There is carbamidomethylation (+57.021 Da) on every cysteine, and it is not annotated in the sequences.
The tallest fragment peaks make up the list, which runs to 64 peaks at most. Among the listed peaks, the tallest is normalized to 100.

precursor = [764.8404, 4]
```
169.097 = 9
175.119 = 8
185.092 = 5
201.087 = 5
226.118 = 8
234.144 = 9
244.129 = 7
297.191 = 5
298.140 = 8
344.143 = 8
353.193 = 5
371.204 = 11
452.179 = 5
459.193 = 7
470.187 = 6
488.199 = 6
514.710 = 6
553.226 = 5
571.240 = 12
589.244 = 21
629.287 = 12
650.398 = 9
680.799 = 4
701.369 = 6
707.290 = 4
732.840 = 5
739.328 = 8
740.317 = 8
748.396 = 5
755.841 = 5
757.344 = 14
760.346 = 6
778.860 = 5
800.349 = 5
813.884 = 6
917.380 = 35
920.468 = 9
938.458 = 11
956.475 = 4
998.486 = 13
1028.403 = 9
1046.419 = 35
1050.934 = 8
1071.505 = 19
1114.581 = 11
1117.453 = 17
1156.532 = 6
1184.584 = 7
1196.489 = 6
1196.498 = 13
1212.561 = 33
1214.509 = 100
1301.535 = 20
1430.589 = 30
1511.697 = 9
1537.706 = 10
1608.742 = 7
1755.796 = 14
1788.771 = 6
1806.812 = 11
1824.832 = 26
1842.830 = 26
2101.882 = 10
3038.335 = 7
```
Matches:
1) EDDKTPAKAPSQEGTAESPAECQEEHSK, probability 90%
Modified residues: only the fixed ones; Molecular formula: C123H194N36O53S; Calculated mass: 3055.3313 Da; Precursor error: +0.4 ppm; Bonds covered: 13 of 27; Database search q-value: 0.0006; Order taken from the database: E1-K4, P6-A7, K8-A9, P10-A16, C22-Q23, S27-K28
Marked peaks: 169.097 [internal PA], 185.092 [internal PS], 201.087 [internal AE], 234.144 [y2], 244.129 [internal DK], 297.191 [internal PAK], 298.140 [internal PAE], 353.193 [y3-H2O], 371.204 [y3], 459.193 [y7²⁺], 470.187 [b4-H2O], 488.199 [b4], 514.710 [y8-H2O²⁺], 571.240 [b5-H2O], 589.244 [b5], 629.287 [y5], 707.290 [y12-NH3²⁺], 739.328 [b7-H2O], 740.317 [b7-NH3], 757.344 [b7], 760.346 [precursor-H2O⁴⁺], 813.884 [b16²⁺], 917.380 [y7], 938.458 [b9-H2O], 956.475 [b9], 1028.403 [y8-H2O], 1046.419 [y8], 1050.934 [y19²⁺], 1117.453 [y9], 1196.498 [y10-H2O], 1214.509 [y10], 1301.535 [y11], 1430.589 [y12], 1537.706 [b15-H2O], 1608.742 [b16-H2O], 1755.796 [b17], 1824.832 [b18-H2O], 1842.830 [b18]

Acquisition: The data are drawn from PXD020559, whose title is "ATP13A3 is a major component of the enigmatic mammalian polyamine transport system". The specimen is from Cricetulus griseus. Sample conditions: strain: CHO cells; material: cells; extract: membrane fraction. Proteins were proteolysed with trypsin. The peptides were measured on Q Exactive HF. These are deconvoluted peaks, so an ion of higher charge, the precursor included, can appear at its 1+ m/z.